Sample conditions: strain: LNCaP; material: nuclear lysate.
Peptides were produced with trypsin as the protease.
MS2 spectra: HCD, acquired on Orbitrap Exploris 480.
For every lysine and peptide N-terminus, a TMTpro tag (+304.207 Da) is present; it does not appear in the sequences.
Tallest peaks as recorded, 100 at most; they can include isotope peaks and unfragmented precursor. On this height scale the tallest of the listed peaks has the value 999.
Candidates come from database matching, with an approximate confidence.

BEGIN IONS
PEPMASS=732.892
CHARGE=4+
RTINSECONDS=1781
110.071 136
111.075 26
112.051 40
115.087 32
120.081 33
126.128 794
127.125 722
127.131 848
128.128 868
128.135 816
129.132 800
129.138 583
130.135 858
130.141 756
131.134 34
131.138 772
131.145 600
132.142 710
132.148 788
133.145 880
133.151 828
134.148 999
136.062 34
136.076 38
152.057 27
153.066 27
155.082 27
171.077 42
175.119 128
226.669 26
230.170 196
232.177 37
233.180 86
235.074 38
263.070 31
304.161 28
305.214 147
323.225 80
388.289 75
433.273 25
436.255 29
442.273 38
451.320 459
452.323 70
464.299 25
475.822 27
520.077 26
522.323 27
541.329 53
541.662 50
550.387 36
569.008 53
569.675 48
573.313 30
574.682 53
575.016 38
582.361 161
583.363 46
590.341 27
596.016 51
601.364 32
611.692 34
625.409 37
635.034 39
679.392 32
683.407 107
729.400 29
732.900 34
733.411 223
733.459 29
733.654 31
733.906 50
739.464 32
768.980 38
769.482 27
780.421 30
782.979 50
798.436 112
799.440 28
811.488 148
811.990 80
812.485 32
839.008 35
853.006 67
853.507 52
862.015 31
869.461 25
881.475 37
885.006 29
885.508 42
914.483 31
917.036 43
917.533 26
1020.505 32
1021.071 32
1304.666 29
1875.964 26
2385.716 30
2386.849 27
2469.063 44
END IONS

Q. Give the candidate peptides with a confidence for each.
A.
#1 KGRPMVISSGM[Oxidation]QSM[Oxidation]DTMK [99%]

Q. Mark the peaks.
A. 134.148 is reporter; 133.145 is reporter; 128.128 is reporter; 130.135 is reporter; 127.131 is reporter; 133.151 is reporter; 128.135 is reporter; 129.132 is reporter; 126.128 is reporter; 132.148 is reporter; 131.138 is reporter; 130.141 is reporter; 127.125 is reporter; 132.142 is reporter; 131.145 is reporter; 129.138 is reporter; 451.320 is y1; 582.361 is y2; 811.488 is b10^2+; 305.214 is tag ion; 798.436 is y4; 683.407 is y3; 811.990 is b10^2+ 13C; 452.323 is y1 13C; 541.329 is b10^3+; 541.662 is b10^3+ 13C; 782.979 is b9^2+; 583.363 is y2 13C; 885.508 is b11^2+ 13C; 881.475 is y5-CH4SO; 131.134 is reporter; 732.900 is prec^4+; 812.485 is b10^2+ 13C2; 739.464 is b8^2+; 780.421 is y4-H2O; 885.006 is b11^2+; 799.440 is y4 13C; 475.822 is b3^2+; 590.341 is b11^3+; 522.323 is b9^3+; 464.299 is b7^3+